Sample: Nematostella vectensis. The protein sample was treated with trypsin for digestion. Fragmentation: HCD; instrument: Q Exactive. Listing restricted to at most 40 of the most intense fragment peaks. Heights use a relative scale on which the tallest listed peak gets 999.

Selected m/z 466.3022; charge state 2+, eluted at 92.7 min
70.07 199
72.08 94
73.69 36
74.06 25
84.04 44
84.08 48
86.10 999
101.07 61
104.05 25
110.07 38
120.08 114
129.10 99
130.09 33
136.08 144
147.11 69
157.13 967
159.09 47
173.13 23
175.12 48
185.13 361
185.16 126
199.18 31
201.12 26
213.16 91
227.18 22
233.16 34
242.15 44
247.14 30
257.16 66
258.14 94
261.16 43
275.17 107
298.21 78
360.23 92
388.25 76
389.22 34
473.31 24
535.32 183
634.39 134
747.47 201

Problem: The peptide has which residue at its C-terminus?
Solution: Lysine, symbol K.

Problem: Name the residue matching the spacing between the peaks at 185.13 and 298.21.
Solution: The spacing of 113.08 matches leucine or isoleucine (L/I), whose residue mass is 113.08.

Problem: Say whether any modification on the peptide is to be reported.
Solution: No, there is none to report.

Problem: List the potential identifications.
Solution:
1. AILVFLQK, probability 0.99

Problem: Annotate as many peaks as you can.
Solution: 86.10 L/I immonium | 157.13 a2 | 185.13 b2 | 747.47 y6 | 535.32 y4 | 634.39 y5 | 185.16 int(LV-CO) | 120.08 F immonium | 275.17 y2 | 129.10 y1-H2O | 258.14 y2-NH3 | 72.08 V immonium | 360.23 int(LVF) | 213.16 int(LV) | 298.21 b3 | 388.25 y3 | 147.11 y1 | 257.16 y2-H2O | 101.07 Q immonium | 84.08 K-NH3 immonium | 84.04 Q-NH3 immonium | 242.15 int(LQ) | 261.16 int(FL) | 389.22 int(FLQ) | 233.16 int(FL-CO) | 130.09 y1-NH3 | 199.18 int(IL-CO) | 247.14 int(VF) | 473.31 int(ILVF) | 227.18 int(IL)

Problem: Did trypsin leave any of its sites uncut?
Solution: No site was missed.

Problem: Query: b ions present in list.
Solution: b2 and b3.